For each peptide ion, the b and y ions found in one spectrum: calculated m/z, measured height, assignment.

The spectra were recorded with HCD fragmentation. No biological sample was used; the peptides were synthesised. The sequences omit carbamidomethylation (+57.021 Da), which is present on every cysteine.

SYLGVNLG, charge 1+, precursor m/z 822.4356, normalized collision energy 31
189.123	8	y2
251.103	92	b2
303.166	16	y3
364.187	45	b3
402.235	5	y4
421.208	100	b4
520.277	25	b5
572.340	8	y6
634.320	14	b6
747.404	23	b7

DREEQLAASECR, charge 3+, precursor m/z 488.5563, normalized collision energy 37
175.119	12	y1
265.614	2	b4++
272.135	4	b2
276.116	2	y4++
311.634	2	y5++
329.643	6	b5++
335.150	36	y2
386.185	1	b6++
401.178	6	b3
464.192	12	y3
530.221	41	b4
551.224	48	y4
622.261	79	y5
658.279	100	b5
693.298	47	y6
771.363	28	b6
806.383	6	y7
842.400	10	b7
913.437	1	b8

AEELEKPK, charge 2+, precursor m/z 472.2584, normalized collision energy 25
147.113	11	y1
201.087	92	b2
244.166	15	y2
330.130	26	b3
372.219	20	y6++
372.261	14	y3
436.740	19	y7++
443.214	5	b4
501.303	29	y4
572.256	6	b5
614.387	44	y5
743.430	100	y6
872.472	5	y7

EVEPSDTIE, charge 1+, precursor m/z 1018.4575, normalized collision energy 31
148.060	2	y1
229.118	11	b2
261.145	6	y2
358.161	11	b3
362.192	2	y3
477.219	2	y4
542.246	3	b5
564.251	1	y5
657.273	2	b6
661.304	100	y6
758.320	11	b7
790.346	7	y7
871.404	5	b8

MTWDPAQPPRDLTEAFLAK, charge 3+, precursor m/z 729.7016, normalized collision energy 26
147.113	3	y1
218.150	3	y2
233.095	17	b2
331.234	1	y3
419.175	1	b3
534.202	10	b4
679.377	17	y12++
743.407	4	y13++
778.925	4	y14++
779.430	4	y7
827.452	100	y15++
830.350	2	b7
884.965	35	y16++
978.005	42	y17++
1028.529	9	y18++
1357.747	2	y12

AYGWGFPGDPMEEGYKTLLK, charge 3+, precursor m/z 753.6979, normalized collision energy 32
147.113	8	y1
235.108	17	b2
260.197	10	y2
292.129	13	b3
373.281	3	y3
474.329	5	y4
478.208	3	b4
535.230	5	b5
602.424	3	y5
654.847	36	y11++
682.298	3	b6
712.361	5	y12++
740.871	4	y13++
789.398	100	y14++
822.508	8	y7
862.932	6	y15++
891.443	9	y16++
951.551	8	y8
984.482	2	y17++
1012.993	2	y18++
1080.594	8	y9
1211.634	3	y10
1308.687	23	y11
1480.735	3	y13
1577.788	6	y14

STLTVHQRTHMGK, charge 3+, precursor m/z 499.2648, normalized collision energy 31
147.113	5	y1
189.087	20	b2
204.134	4	y2
335.175	8	y3
429.224	4	y7++
472.234	5	y4
497.754	26	y8++
547.288	22	y9++
581.310	5	b10++
597.812	78	y10++
654.354	100	y11++
675.341	3	b12++
704.878	7	y12++
729.382	2	y6
857.441	5	y7
994.500	3	y8

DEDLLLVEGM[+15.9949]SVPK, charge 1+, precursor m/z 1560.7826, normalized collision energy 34
244.166	56	y2
245.077	11	b2
360.104	62	b3
430.266	10	y4
473.188	85	b4
577.301	9	y5
586.272	100	b5
634.323	26	y6
699.356	96	b6
763.365	19	y7
798.424	44	b7
862.434	7	y8
927.467	10	b8
984.488	11	b9

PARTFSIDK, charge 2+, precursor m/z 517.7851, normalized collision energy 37
147.113	83	y1
169.097	6	b2
262.140	90	y2
287.161	7	b5++
325.198	19	b3
330.677	20	b6++
375.224	6	y3
387.219	1	b7++
426.246	8	b4
444.732	9	b8++
462.256	5	y4
469.259	2	y8++
573.314	16	b5
609.324	2	y5
660.346	100	b6
710.372	4	y6
773.430	27	b7
866.473	2	y7
888.457	61	b8
937.510	7	y8

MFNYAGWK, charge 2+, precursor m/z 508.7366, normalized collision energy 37
147.113	65	y1
279.116	31	b2
333.192	59	y2
390.214	100	y3
393.159	12	b3
461.251	92	y4
624.314	58	y5
738.357	94	y6
885.425	61	y7